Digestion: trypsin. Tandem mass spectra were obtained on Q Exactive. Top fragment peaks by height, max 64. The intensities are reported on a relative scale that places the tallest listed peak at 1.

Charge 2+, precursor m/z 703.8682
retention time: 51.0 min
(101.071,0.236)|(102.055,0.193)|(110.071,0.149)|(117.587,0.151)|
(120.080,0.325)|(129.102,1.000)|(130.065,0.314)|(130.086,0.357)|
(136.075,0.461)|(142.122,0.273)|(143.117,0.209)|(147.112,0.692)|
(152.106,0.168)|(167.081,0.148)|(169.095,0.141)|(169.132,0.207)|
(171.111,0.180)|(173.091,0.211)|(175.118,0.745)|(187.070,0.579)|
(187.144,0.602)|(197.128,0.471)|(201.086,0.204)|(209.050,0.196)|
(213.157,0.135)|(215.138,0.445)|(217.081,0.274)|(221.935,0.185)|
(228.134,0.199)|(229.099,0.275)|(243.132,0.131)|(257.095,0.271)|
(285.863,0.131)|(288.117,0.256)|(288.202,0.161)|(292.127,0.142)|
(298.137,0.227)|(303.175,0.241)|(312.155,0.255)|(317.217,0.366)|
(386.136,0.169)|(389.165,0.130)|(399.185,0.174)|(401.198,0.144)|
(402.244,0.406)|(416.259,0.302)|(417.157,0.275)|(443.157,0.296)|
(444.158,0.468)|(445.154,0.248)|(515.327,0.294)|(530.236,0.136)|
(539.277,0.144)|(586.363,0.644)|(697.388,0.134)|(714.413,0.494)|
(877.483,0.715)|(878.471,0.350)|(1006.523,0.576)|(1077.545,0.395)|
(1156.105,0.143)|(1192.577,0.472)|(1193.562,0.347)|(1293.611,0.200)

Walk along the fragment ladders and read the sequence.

From precursor m/z 703.8682 and charge 2+, the neutral mass comes to 1405.722 Da.

The y series is read from the C-terminus and starts from water plus a proton (19.018):
y1 175.118: +156.100 = R
y2 303.175: +128.057 = Q
y3 402.244: +99.069 = V
y4 515.327: +113.083 = L/I
y5 586.363: +71.036 = A
y6 714.413: +128.050 = Q
y7 877.483: +163.070 = Y
y8 1006.523: +129.040 = E
y10 1192.577: +186.054 = possibly A + D, or E + G (order not shown)
Last y ion to MH+: 214.15 = an open gap

Take a proton (1.007) as the start and read the b series from the N-terminus:
b2 215.138: +214.131 = possibly L/I + T (order not shown)
b? 401.198: +186.060 = possibly W, or A + D, or E + G (order not shown)
b? 530.236: +129.038 = E

The steps fix <gap 214.131><gap 186.060>EYQALVQR, where a mass stands for residues that they leave open. Leu and Ile weigh the same, so both are written L.

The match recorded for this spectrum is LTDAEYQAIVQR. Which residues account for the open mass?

214.131: LT, 214.132 by calculation
186.060: DA, 186.064 by calculation
Total: 1405.720 Da calculated, 1405.722 Da from the precursor.

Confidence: probable, 90%
Fragment annotation: 101.071 is imm(Q), 102.055 is imm(E), 136.075 is imm(Y), 175.118 is y1, 187.144 is a2, 197.128 is b2-18, 215.138 is b2, 288.117 is TDA internal, 303.175 is y2, 312.155 is b3-18, 401.198 is b4, 402.244 is y3, 417.157 is TDAE internal, 515.327 is y4, 530.236 is b5, 539.277 is y9^2+, 586.363 is y5, 697.388 is y6-17, 714.413 is y6, 877.483 is y7, 1006.523 is y8, 1192.577 is y10